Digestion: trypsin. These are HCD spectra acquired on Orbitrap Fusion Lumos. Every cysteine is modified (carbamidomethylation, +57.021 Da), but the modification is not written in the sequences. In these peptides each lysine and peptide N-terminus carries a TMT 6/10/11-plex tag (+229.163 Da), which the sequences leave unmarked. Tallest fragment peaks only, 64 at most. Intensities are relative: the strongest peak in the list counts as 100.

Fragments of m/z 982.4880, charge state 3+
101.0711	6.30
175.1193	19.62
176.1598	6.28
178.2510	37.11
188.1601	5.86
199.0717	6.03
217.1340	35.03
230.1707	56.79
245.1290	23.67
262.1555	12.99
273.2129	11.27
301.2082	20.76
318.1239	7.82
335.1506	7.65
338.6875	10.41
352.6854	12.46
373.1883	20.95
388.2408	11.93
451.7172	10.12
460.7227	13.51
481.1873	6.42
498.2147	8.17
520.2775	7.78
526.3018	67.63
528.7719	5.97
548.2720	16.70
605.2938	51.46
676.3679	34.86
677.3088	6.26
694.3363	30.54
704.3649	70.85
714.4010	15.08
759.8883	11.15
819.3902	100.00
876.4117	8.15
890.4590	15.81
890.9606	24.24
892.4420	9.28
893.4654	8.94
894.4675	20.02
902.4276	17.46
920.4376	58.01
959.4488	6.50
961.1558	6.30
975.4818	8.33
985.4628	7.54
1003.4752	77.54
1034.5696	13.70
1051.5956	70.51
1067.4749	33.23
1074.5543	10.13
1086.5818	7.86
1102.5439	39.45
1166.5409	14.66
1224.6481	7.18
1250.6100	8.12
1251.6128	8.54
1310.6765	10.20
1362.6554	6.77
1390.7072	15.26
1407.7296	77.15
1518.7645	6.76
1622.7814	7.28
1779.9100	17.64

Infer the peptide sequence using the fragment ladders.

For the precursor at m/z 982.4880 in charge state 3+, the neutral mass is 2944.442 Da.

From a start of water plus a proton (19.018), the y ions read from the C-terminal end:
y1 175.1193: +156.1015 = R
y2 335.1506: +160.0313 = C(+57.02)
y3 498.2147: +163.0641 = Y
y5 694.3363: +196.1216 = a mass that would fit P + V
y6 1051.5956: +357.2593 = K(+229.16)
y? 1310.6765: +259.0809 = a mass that would fit C(+57.02) + V, or M + Q
y? 1407.7296: +97.0531 = P
y? 1779.9100: +372.1804 = unidentified residues
Final y -> MH+: 1165.54 = unidentified residues

b series, read from the N-terminus, beginning at a proton (1.007):
b1 301.2082: +300.2009 = A with the terminal +229.16
b2 388.2408: +87.0326 = S
b3 548.2720: +160.0312 = C(+57.02)
b4 605.2938: +57.0218 = G
b5 704.3649: +99.0711 = V
b6 819.3902: +115.0253 = D
b7 920.4376: +101.0474 = T
b8 1067.4749: +147.0373 = M(+15.99)
b9 1166.5409: +99.0660 = V

Partial sequence: ASCGVDTM(ox)V<gap 372.1804>P<gap 259.0809>K<gap 196.1216>YCR.

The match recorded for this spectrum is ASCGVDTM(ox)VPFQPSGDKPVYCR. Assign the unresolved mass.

- PFQ: calculated 372.180, observed 372.1804
- SGD: calculated 259.080, observed 259.0809
- PV: calculated 196.121, observed 196.1216
The peptide's calculated mass is 2944.429 Da.

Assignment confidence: 0.99
Interpreted peaks:
- 101.0711: imm. Q
- 175.1193: y1
- 217.1340: internal PF-CO
- 230.1707: cleaved tag
- 245.1290: internal PF
- 273.2129: a1
- 301.2082: b1
- 318.1239: y2-NH3
- 335.1506: y2
- 373.1883: internal PFQ
- 388.2408: b2
- 481.1873: y3-NH3
- 498.2147: y3
- 520.2775: a3
- 526.3018: y6 2+
- 548.2720: b3
- 605.2938: b4
- 676.3679: a5
- 677.3088: y5-NH3
- 694.3363: y5
- 704.3649: b5
- 714.4010: internal PSGDK
- 759.8883: y11-NH3 2+
- 819.3902: b6
- 890.4590: y13 2+
- 890.9606: y13 2+ isotope
- 892.4420: a7
- 902.4276: b7-H2O
- 920.4376: b7
- 961.1558: precursor-CH4SO 3+
- 1003.4752: b8-CH4SO
- 1034.5696: y6-NH3
- 1051.5956: y6
- 1067.4749: b8
- 1102.5439: b9-CH4SO
- 1166.5409: b9
- 1310.6765: y9
- 1390.7072: y10-NH3
- 1407.7296: y10
- 1518.7645: y11-NH3
- 1779.9100: y13